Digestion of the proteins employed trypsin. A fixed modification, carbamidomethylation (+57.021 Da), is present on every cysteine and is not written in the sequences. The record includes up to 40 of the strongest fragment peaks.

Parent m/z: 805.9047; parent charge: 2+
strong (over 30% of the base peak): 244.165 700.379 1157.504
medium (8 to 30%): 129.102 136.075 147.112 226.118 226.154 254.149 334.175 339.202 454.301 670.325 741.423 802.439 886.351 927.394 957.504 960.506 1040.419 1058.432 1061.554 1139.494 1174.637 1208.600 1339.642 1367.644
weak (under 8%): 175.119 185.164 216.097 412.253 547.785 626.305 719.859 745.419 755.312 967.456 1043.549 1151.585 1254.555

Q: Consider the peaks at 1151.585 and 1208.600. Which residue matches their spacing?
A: With a residue mass of 57.021, glycine (G) matches the gap of 57.015.

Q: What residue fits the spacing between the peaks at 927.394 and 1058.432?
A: The peaks are 131.038 apart, matching methionine (M) with residue mass 131.040.

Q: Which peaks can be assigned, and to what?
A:
244.165	y2
1157.504	b12
454.301	y4
254.149	b3-H2O
1058.432	b11
226.154	y2-H2O
1367.644	b14
147.112	y1
129.102	y1-H2O
1339.642	y13
670.325	y13++
957.504	y9
1040.419	b11-H2O
1208.600	y12
1139.494	b12-H2O
927.394	b10
1151.585	y11
547.785	y10++
719.859	y14++
1254.555	b13

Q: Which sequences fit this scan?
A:
  ATVMGGHGDTMVPLPK, secure, 99%

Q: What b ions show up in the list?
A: b10, b11, b12, b13 and b14.